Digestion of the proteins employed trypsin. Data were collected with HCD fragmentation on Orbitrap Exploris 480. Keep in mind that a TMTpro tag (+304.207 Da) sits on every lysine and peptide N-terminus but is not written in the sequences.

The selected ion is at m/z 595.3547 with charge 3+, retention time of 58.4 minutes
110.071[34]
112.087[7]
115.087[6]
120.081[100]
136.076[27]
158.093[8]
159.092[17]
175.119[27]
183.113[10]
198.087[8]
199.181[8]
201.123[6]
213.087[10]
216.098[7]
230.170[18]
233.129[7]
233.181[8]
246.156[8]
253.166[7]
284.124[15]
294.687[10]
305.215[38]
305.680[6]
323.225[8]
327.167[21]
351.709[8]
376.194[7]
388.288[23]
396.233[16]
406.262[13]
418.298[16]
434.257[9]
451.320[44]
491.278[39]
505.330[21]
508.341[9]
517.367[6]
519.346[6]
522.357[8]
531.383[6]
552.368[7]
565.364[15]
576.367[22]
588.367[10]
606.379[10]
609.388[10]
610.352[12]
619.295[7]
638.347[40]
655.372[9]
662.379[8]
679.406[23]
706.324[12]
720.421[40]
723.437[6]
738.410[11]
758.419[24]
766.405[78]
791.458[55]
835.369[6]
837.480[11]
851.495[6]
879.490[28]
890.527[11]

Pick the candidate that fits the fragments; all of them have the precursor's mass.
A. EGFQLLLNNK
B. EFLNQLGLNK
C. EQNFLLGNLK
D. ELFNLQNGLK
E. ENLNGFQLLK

Chosen: A (EGFQLLLNNK).

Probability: 99%
Interpreted peaks:
451.320: y1
565.364: y2
679.406: y3
434.257: b1
491.278: b2
638.347: b3
766.405: b4
879.490: b5
662.379: y3-NH3
406.262: a1
610.352: a3
738.410: a4
851.495: a5
120.081: immonium F
305.215: intact tag